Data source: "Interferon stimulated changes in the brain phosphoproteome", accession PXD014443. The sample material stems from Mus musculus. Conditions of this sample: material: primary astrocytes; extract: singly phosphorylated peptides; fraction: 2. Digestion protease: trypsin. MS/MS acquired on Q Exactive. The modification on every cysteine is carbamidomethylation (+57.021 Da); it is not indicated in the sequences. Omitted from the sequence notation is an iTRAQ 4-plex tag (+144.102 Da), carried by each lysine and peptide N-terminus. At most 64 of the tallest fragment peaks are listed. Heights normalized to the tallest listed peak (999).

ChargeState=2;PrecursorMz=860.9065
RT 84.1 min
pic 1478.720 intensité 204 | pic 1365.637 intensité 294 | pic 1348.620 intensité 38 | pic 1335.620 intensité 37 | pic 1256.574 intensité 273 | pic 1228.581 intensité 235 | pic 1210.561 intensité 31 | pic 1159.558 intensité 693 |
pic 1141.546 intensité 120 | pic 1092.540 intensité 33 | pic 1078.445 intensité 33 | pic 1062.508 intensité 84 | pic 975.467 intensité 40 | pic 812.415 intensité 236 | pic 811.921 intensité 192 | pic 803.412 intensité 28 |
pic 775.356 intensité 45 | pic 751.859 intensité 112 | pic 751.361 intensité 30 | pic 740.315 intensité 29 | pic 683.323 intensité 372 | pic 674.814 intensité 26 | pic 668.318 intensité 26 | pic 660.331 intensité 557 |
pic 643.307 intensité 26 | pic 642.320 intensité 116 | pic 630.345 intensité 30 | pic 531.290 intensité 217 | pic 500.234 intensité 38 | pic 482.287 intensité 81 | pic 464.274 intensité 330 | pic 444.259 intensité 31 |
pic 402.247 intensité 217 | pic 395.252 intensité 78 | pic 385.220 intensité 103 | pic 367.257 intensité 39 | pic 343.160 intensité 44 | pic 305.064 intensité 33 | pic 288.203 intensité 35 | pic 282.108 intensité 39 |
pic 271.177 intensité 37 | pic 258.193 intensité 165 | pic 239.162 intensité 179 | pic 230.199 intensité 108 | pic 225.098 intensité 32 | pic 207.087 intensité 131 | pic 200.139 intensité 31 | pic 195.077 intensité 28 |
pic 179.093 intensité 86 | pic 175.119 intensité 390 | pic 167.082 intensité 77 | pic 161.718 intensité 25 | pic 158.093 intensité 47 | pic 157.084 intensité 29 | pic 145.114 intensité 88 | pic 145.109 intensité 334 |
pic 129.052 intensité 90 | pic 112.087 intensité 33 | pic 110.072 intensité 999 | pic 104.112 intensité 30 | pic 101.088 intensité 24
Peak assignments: 175.12: y1, 288.20: y2, 402.25: y3, 531.29: y4, 660.33: y5, 775.36: y6, 975.47: y8, 1062.51: y9, 1159.56: y10, 258.19: b1, 395.25: b2, 158.09: y1-NH3, 271.18: y2-NH3, 385.22: y3-NH3, 642.32: y5-H2O, 643.31: y5-NH3, 1141.55: y10-H2O, 1228.58: y11-H3PO4, 1365.64: y12-H3PO4, 683.32: y12-H3PO4(2+), 464.27: b3-H3PO4, 1092.54: b9-H3PO4, 1335.62: b11-H3PO4, 668.32: b11-H3PO4(2+), 230.20: a1, 367.26: a2, 811.92: prec-H3PO4(2+), 305.06: int. HS(+79.97), 500.23: int. PSLSD, 110.07: immonium H, 112.09: immonium R-NH3, 145.11: tag ion
Peptide call: LHS(+79.97)PSLSDEENLR
Posterior probability: 0.99
Other possibilities: none
Modifications: phosphorylation on S3
Chemical formula: C66[13C]3H114N20[15N]O28P
Calculated mass: 1719.7951 Da
Mass error: +2.0 ppm
Intensity explained: 74%
Bond coverage: 11 of 12
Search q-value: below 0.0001
Neutral mass: 1719.798 Da